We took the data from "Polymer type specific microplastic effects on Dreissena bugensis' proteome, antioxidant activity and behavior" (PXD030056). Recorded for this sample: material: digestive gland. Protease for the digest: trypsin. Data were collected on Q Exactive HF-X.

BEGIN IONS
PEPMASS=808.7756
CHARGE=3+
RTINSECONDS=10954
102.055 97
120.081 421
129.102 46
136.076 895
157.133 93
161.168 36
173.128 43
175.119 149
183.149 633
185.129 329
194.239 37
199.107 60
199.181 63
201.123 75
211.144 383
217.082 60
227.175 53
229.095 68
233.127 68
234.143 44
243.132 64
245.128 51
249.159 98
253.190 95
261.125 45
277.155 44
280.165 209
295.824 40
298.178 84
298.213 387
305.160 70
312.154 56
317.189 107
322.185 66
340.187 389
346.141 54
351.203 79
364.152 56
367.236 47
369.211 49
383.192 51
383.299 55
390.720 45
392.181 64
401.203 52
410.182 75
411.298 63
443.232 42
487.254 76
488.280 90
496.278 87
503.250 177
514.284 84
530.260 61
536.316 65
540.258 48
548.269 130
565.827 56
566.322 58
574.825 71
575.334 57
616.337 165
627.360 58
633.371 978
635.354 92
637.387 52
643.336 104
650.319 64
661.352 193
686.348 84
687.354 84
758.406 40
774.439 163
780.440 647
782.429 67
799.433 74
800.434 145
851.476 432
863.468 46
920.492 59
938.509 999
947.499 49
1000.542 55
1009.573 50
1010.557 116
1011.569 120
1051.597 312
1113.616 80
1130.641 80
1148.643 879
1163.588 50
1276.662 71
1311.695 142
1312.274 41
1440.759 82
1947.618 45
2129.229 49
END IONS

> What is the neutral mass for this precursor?
2423.305 Da, calculated as (m/z − 1.00728) × 3.

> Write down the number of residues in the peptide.
Length: 21 residues.

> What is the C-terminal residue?
Arginine (R).

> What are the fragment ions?
y1 at 175.119, y2 at 322.185, y4 at 536.316, y5 at 633.371, y5^2+ at 317.189, y6 at 780.440, y6^2+ at 390.720, y7 at 851.476, y8 at 938.509, y9 at 1051.597, y10 at 1148.643, y10^2+ at 574.825, y11 at 1311.695, y12 at 1440.759, b2 at 185.129, b3 at 298.213, b4 at 411.298, b6 at 627.360, b7 at 774.439, b10 at 1113.616, b11 at 1276.662, y2-NH3 at 305.160, y5-NH3 at 616.337, y8-H2O at 920.492, y10-H2O at 1130.641, y10-H2O^2+ at 565.827, a2 at 157.133, a4 at 383.299, int(IS-CO) at 173.128, int(PL-CO) at 183.149, int(PT) at 199.107, int(LI-CO) at 199.181, int(IS) at 201.123, int(PL) at 211.144, int(SE) at 217.082, int(LI) at 227.175, int(YP-CO) at 233.127, int(LE) at 243.132, int(FP) at 245.128, int(YP) at 261.125, int(PLS-H2O) at 280.165, int(PLS) at 298.178, int(PLE) at 340.187, int(SEF-H2O) at 346.141, int(SEF) at 364.152, int(PLSA) at 369.211, int(EFPL) at 487.254, int(PLEY) at 503.250, imm. E at 102.055, imm. F at 120.081, imm. Y at 136.076

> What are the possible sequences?
LALISEFPLEYPLSAFPTIFR (prob. 99%)
Likely also present: LYDFLDSETTLNPLLASFFSK (3+, m/z 807.74): y2 at 234.143, b2 at 277.155, b3 at 392.181, y6 at 686.348, y7 at 799.433, y9 at 1009.573